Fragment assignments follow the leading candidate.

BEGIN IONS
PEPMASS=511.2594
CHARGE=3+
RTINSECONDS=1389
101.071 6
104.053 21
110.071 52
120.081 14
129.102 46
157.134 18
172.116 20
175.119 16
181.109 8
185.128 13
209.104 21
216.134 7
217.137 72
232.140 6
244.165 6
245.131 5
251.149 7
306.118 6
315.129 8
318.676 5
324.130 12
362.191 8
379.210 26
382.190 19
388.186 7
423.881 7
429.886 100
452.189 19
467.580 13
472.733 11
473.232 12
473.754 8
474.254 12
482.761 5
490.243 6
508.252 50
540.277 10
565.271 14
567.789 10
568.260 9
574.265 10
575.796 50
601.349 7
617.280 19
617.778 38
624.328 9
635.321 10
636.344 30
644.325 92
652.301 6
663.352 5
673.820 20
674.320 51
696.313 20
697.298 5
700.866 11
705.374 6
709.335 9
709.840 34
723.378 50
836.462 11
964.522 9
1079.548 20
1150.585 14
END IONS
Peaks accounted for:
ion	m/z
y_1 +R	175.12
y_2 +G	232.14
y_3 +F	379.21
y_4 +E	508.25
y_5 +K	636.34
y_5++	318.68
y_6 +S	723.38
y_6++	362.19
y_7 +L	836.46
y_8 +Q	964.52
y_8++	482.76
y_9 +D	1079.55
y_9++	540.28
y_10 +A	1150.59
y_10++	575.80
y_11++ +H	644.33
y_11+++	429.89
y_12++ +I	700.87
y_12+++	467.58
b_2 +MI	245.13
b_3 +H	382.19
b_5 +AD	568.26
b_6 +Q	696.31
y_4-H2O	490.24
y_6-H2O	705.37
y_8-H2O++	473.75
y_8-NH3++	474.25
y_11-H2O++	635.32
a_2	217.14
internal-HA-CO	181.11
internal-HA	209.10
internal-SK	216.13
internal-IH	251.15
internal-ADQ	315.13
internal-HAD	324.13
internal-HADQ	452.19
imm. Q	101.07
imm. M	104.05
imm. H	110.07
imm. F	120.08
Top candidate: MIHADQLSKEFGR [90%]
Chemical formula: C66H106N20O20S
Calculated mass: 1530.7613 Da
Precursor error: -3.2 ppm
Matched intensity: 69%
Protein match: ABC transporter related (Amuc_0003, B2UL61)
Protein positions: 1-13
Protein's organism: Akkermansia muciniphila
Order taken from the database: none

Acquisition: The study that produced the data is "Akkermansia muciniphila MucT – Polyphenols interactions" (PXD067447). The sample was obtained from Akkermansia muciniphila ATCC BAA-835. Sample details: strain: MucT (ATCC BAA-835); material: cells; medium: basal medium; treatment: vehicle control; time: 12 h. The protease here was trypsin. Setup: Orbitrap Exploris 480, HCD.